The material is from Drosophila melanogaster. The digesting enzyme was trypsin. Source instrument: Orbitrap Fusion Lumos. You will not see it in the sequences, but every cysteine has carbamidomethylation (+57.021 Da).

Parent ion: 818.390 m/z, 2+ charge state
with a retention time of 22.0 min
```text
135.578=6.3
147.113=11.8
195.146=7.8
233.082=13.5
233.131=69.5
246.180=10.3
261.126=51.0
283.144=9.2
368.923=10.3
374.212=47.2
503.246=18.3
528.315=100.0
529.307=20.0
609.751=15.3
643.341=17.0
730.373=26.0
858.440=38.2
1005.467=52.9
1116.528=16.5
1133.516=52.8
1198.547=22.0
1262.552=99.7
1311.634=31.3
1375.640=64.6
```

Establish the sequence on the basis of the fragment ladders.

At charge 2+, a precursor m/z of 818.390 gives a neutral mass of 1634.765 Da.

y series (read from the C-terminus; start 19.018, water plus a proton):
y1 147.113: +128.095 = K
y2 246.180: +99.067 = V
y(n) 528.315: +282.135 = residues left unassigned
y(n) 643.341: +115.026 = D
y(n) 730.373: +87.032 = S
y(n) 858.440: +128.067 = Q
y(n) 1005.467: +147.027 = M(+15.99)
y(n) 1133.516: +128.049 = Q
y(n) 1262.552: +129.036 = E
y(n) 1375.640: +113.088 = L/I
Going from the last y ion to the whole peptide (MH+): 260.13 = a gap that may be F + L/I, or L/I + M(+15.99), or P + Y (this step gives no order)

b series, read from the N-terminus, beginning at a proton (1.007):
b2 261.126: +260.119 = a gap that may be L/I + M(+15.99), or P + Y (this step gives no order)
b3 374.212: +113.086 = L/I
b4 503.246: +129.034 = E

That gives {260.119}LEQM(ox)QSD{282.135}VK; these steps do not settle the rest. Leu and Ile weigh the same, so both are written L.

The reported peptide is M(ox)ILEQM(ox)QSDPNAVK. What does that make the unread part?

M(ox)I weighs 260.119, for the gap of 260.119.
PNA weighs 282.133, for the gap of 282.135.
Its calculated mass is 1634.764 Da, and the precursor gives 1634.765.

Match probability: 0.99
Interpreted peaks: 147.113 y1 | 233.131 a2 | 246.180 y2 | 261.126 b2 | 374.212 b3 | 503.246 b4 | 528.315 y5 | 643.341 y6 | 730.373 y7 | 858.440 y8 | 1005.467 y9 | 1133.516 y10 | 1262.552 y11 | 1375.640 y12